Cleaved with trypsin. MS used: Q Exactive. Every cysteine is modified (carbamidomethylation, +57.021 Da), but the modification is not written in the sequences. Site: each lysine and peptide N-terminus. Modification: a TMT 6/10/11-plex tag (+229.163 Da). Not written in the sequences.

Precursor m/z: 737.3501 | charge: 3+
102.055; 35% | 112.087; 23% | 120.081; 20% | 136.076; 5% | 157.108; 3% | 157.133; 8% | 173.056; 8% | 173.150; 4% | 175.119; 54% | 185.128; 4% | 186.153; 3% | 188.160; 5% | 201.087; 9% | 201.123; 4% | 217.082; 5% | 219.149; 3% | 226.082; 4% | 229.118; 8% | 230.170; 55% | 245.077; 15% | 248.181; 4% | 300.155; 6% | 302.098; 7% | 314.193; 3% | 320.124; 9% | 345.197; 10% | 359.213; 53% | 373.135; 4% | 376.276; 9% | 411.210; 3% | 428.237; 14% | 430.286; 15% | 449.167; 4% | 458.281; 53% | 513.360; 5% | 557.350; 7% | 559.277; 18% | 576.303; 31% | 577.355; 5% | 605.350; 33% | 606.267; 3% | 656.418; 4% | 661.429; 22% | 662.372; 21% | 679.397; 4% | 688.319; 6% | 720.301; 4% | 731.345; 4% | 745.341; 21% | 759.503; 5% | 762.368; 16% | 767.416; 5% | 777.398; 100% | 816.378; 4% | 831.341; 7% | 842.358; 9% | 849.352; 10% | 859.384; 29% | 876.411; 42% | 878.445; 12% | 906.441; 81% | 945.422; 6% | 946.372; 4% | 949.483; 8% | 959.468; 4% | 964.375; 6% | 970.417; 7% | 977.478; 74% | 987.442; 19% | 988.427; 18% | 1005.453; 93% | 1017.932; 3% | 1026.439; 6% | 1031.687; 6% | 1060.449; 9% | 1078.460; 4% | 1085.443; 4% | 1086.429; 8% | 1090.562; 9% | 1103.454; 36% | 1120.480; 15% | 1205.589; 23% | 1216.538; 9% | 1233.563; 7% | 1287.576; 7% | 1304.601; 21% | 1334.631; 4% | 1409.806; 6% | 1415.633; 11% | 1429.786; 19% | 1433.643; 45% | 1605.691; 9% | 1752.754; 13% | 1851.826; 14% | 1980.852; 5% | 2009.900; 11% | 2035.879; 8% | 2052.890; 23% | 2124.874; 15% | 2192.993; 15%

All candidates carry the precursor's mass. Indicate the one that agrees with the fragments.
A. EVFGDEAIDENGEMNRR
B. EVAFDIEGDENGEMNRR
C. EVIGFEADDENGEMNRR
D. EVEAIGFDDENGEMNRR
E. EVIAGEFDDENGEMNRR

EVFGDEAIDENGEMNRR, option A.

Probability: 0.99
Peak labels: 102.055 is Imm-E, 112.087 is Imm-R-NH3, 120.081 is Imm-F, 157.108 is y1-H2O+, 157.133 is int AI-CO, 173.056 is int GD, 175.119 is y1+, 185.128 is int AI, 201.087 is int EA, 201.123 is int ID-CO, 217.082 is int DE-CO, 229.118 is int ID, 230.170 is intact tag, 245.077 is int DE, 300.155 is int AID, 302.098 is int GDE, 314.193 is y2-NH3+, 320.124 is int FGD, 359.213 is b1+, 373.135 is int GDEA, 428.237 is y3-NH3+, 430.286 is a2+, 449.167 is int FGDE, 458.281 is b2+, 559.277 is y4-NH3+, 576.303 is y4+, 577.355 is a3+, 605.350 is b3+, 662.372 is b4+, 688.319 is y5-NH3+, 731.345 is precursor-H2O+++, 745.341 is y6-NH3+, 762.368 is y6+, 777.398 is b5+, 859.384 is y7-NH3+, 876.411 is y7+, 878.445 is a6+, 906.441 is b6+, 949.483 is a7+, 959.468 is b7-H2O+, 977.478 is b7+, 987.442 is y8-H2O+, 988.427 is y8-NH3+, 1005.453 is y8+, 1090.562 is b8+, 1103.454 is y9-NH3+, 1120.480 is y9+, 1205.589 is b9+, 1216.538 is y10-NH3+, 1233.563 is y10+, 1287.576 is y11-NH3+, 1304.601 is y11+, 1334.631 is b10+, 1415.633 is y12-H2O+, 1433.643 is y12+, 1605.691 is y14+, 1752.754 is y15+, 1851.826 is y16+